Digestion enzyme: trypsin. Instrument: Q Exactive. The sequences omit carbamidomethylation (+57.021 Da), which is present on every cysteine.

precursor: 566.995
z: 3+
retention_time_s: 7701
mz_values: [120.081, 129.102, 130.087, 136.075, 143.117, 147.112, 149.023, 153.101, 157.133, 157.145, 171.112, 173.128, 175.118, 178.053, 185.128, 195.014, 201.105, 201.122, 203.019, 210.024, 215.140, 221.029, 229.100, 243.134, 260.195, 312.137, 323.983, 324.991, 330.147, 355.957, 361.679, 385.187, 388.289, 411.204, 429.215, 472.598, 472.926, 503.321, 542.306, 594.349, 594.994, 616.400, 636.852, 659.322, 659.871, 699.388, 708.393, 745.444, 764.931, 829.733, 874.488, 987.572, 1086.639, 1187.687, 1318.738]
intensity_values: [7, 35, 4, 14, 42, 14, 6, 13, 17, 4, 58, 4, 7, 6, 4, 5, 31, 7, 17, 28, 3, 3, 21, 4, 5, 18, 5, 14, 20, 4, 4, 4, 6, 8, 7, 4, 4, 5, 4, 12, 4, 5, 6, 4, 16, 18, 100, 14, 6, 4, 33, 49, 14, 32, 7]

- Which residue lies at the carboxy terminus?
  Lysine, symbol K.

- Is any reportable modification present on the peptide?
  No, none.

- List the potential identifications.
  * VAIPMTVLEELDKLK (almost certain, 99%)

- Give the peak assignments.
    129.102 y1-H2O
  130.087 y1-NH3
  143.117 a2
  147.112 y1
  153.101 b2-H2O
  157.133 internal AI-CO
  171.112 b2
  173.128 internal TV-CO
  185.128 internal AI
  201.105 internal PM-CO
  201.122 internal TV
  215.140 internal LE-CO
  229.100 internal PM
  243.134 internal LE
  260.195 y2
  312.137 internal PMT-H2O
  330.147 internal PMT
  388.289 y3
  429.215 internal PMTV
  472.598 y12^3
  503.321 y4
  594.349 y10^2
  616.400 y5
  659.871 y11^2
  699.388 y12-H2O^2
  708.393 y12^2
  745.444 y6
  764.931 y13^2
  874.488 y7
  987.572 y8
  1086.639 y9
  1187.687 y10
  1318.738 y11